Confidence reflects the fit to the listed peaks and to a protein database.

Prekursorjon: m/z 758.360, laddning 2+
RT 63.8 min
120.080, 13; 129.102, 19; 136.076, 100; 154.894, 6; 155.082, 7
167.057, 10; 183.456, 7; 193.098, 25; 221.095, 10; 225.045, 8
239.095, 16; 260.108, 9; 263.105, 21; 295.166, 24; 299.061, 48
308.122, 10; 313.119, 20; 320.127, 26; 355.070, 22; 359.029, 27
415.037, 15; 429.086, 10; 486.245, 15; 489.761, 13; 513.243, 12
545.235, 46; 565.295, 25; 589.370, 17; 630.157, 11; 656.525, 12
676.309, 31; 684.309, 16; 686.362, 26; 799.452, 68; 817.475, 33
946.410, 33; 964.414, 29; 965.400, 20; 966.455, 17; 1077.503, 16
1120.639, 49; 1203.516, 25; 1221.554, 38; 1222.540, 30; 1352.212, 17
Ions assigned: immonium F = 120.080 | immonium Y = 136.076 | b2 = 263.105 | y2 = 295.166 | internal YGS = 308.122 | b4 = 513.243 | b5 = 676.309 | b9-H2O = 946.410 | b9 = 964.414 | b10 = 1077.503 | b12 = 1221.554
ID: FDIHYGSGSLSGYL
Probability correct: 0.90
Calculated monoisotopic mass: 1514.7042 Da | Share of listed intensity explained: 31% | Cleavages seen: 6 of 13 | Measured neutral mass: 1514.705 Da | Order taken from the database: F1-D2, I3-H4, G6-S9, S11-G12, Y13-L14

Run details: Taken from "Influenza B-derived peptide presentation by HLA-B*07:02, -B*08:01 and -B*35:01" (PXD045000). The sample was taken from Homo sapiens. Recorded for this sample: strain: C1R.B*07:02; material: B-lymphoblastoid cells; genotype: transfected with HLA-B*07:02; treatment: uninfected; extract: HLA class I peptides immunopurified with W6/32 antibody; fraction: pool 7. Sample preparation did not include digestion with a protease. Recorded on Q Exactive.